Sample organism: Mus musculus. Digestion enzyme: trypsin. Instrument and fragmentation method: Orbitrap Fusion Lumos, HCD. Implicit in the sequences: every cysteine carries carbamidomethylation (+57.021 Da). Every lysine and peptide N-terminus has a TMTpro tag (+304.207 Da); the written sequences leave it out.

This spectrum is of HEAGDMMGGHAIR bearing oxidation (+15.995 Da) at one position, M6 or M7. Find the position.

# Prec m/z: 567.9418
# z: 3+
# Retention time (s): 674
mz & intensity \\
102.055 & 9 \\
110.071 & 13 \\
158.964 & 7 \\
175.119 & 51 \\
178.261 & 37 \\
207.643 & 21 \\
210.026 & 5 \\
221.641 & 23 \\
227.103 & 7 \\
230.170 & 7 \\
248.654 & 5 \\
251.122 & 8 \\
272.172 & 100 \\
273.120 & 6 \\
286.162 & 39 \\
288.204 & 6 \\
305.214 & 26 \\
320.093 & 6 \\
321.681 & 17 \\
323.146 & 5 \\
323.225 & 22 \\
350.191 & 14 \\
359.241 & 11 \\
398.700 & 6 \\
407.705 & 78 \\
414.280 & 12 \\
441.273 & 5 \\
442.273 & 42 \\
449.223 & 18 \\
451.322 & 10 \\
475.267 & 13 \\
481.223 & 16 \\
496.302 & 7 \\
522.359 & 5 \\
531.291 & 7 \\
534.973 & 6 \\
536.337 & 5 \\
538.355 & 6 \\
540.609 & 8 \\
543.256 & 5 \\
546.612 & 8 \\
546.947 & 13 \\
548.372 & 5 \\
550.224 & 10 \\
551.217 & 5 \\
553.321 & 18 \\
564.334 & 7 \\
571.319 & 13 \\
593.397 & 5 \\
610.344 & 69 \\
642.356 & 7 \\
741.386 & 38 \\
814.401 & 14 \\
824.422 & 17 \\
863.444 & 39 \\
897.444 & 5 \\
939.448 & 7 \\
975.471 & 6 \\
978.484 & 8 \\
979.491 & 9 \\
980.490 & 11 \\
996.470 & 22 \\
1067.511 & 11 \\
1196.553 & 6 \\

M6, not M7, is consistent with b6++ at 481.223 and y7 at 741.386. It sits on M6: HEAGDM[+15.9949]MGGHAIR.

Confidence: 99%
Ions assigned:
m/z 407.705: b5++
m/z 610.344: y6
m/z 175.119: y1
m/z 442.273: b1
m/z 286.162: b2++
m/z 741.386: y7
m/z 305.214: intact tag
m/z 221.641: b1++
m/z 996.470: y10-CH4SO
m/z 553.321: y5
m/z 321.681: b3++
m/z 824.422: y8-CH4SO
m/z 481.223: b6++
m/z 814.401: b5
m/z 350.191: b4++
m/z 571.319: b2
m/z 110.071: imm(H)
m/z 546.947: parent-CH4SO+++ 13C
m/z 414.280: a1
m/z 1067.511: y11-CH4SO
m/z 359.241: y3
m/z 102.055: imm(E)
m/z 546.612: parent-CH4SO+++
m/z 496.302: y4
m/z 642.356: b3
m/z 939.448: y9-CH4SO
m/z 1196.553: y12-CH4SO
m/z 398.700: b5-H2O++
m/z 320.093: int GDM[+15.9949]
m/z 288.204: y2
m/z 248.654: y4++
m/z 323.146: int GGHA
m/z 897.444: b6-CH4SO